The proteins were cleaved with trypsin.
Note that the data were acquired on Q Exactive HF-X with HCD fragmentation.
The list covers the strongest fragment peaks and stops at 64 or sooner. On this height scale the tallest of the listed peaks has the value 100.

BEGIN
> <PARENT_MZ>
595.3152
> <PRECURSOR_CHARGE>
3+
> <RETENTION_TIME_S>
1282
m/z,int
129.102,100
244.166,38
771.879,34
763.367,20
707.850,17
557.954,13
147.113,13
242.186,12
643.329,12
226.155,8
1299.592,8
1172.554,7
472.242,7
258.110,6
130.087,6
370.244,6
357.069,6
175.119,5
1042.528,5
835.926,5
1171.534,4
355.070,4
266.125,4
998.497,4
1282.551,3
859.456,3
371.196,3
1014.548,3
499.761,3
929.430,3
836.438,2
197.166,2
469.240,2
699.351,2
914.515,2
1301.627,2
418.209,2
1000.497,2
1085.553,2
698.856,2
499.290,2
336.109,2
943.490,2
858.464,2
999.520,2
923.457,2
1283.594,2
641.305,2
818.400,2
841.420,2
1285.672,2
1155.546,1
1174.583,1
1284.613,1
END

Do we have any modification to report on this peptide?
No modification to report.

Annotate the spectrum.
y_1 +K	147.113
y_2 +P	244.166
y_9	998.497
y_9++	499.761
y_11 +SS	1172.554
y_12++ +I	643.329
y_13++ +E	707.850
y_14++ +Q	771.879
y_15++ +K	835.926
b_2 +IK	242.186
b_3 +Q	370.244
b_4 +E	499.290
y_1-H2O	129.102
y_1-NH3	130.087
y_2-H2O	226.155
y_11-NH3	1155.546
y_14-NH3++	763.367
int QE	258.110

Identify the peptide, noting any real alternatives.
IKQEISSPSRDNGQPK [near certain, 99%]

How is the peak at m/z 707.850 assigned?
That peak, m/z 707.850, is y_13++: the last 13 residues (EISSPSRDNGQPK), charge 2+.

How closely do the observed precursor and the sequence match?
By calculation the m/z is 595.3148, which means an error of +0.8 ppm.

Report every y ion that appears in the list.
y1, y2, y9, y11, y12, y13, y14 and y15.

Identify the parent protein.
Methylcytosine dioxygenase TET2 (Tet2, Q4JK59), residues 952 to 967.